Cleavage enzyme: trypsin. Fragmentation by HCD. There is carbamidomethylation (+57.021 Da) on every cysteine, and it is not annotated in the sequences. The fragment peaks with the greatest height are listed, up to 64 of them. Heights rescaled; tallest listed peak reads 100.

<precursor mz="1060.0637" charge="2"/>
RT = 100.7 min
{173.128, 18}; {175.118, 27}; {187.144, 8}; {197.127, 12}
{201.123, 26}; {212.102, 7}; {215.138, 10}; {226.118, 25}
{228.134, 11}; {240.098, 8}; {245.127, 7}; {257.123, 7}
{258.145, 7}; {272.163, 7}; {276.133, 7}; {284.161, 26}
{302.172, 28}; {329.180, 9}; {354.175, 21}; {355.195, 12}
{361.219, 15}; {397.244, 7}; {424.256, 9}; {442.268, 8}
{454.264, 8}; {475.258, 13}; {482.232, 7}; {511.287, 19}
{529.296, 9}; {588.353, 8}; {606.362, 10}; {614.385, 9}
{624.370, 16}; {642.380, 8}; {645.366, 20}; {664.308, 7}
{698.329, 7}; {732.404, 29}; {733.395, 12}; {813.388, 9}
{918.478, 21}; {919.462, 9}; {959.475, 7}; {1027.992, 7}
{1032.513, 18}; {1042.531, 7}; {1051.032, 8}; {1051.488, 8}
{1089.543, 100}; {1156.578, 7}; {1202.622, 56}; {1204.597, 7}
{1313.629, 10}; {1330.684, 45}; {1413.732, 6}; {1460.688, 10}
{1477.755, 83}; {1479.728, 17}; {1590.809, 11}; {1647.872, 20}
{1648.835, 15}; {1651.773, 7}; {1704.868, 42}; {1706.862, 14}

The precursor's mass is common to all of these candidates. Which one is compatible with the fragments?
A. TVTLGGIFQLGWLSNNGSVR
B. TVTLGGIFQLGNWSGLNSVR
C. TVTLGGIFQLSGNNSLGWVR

Choice B, TVTLGGIFQLGNWSGLNSVR.

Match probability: 0.99
Fragment ions: 173.128 [a2], 175.118 [y1], 187.144 [int TL-CO], 197.127 [int TL-H2O], 201.123 [b2], 215.138 [int TL], 228.134 [int LN], 258.145 [int SGL], 276.133 [int FQ], 284.161 [b3-H2O], 302.172 [b3], 329.180 [int TLGG], 361.219 [y3], 397.244 [b4-H2O], 454.264 [b5-H2O], 475.258 [y4], 511.287 [b6-H2O], 529.296 [b6], 588.353 [y5], 614.385 [a7], 624.370 [b7-H2O], 642.380 [b7], 645.366 [y6], 732.404 [y7], 918.478 [y8], 1032.513 [y9], 1089.543 [y10], 1202.622 [y11], 1330.684 [y12], 1477.755 [y13], 1647.872 [y15], 1704.868 [y16]